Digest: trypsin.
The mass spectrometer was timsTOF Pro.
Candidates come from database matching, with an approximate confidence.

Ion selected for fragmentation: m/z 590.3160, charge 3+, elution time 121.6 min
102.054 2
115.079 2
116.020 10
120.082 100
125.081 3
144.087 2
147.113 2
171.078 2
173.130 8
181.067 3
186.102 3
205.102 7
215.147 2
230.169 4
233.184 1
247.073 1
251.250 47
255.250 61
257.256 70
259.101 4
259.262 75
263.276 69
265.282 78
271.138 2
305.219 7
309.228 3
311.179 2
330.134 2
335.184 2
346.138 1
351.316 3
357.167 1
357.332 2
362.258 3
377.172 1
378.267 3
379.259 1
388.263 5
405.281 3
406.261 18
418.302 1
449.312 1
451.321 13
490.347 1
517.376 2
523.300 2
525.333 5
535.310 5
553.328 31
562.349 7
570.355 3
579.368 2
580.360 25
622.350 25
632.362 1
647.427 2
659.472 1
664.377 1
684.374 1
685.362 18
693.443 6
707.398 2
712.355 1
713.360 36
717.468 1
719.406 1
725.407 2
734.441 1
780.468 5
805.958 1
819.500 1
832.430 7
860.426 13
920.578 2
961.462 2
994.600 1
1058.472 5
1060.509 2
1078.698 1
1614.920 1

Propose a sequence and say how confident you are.
#1 (+304.21)-TFC(+57.02)FESLEK(+304.21) (prob. 99%)

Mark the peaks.
102.054 imm(E), 120.082 imm(F), 378.267 a1, 406.261 b1, 451.321 y1, 525.333 a2, 553.328 b2, 562.349 y2-H2O, 580.360 y2, 685.362 a3, 693.443 y3, 713.360 b3, 780.468 y4, 832.430 a4, 860.426 b4

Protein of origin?
Ubiquitin-like modifier-activating enzyme 6 (Uba6, A0A8C2LMY7), residues 296 to 304.

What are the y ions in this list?
y1, y2, y3 and y4.

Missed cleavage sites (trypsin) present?
No missed cleavages.

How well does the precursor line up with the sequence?
-5.7 ppm, based on a calculated m/z of 590.3194.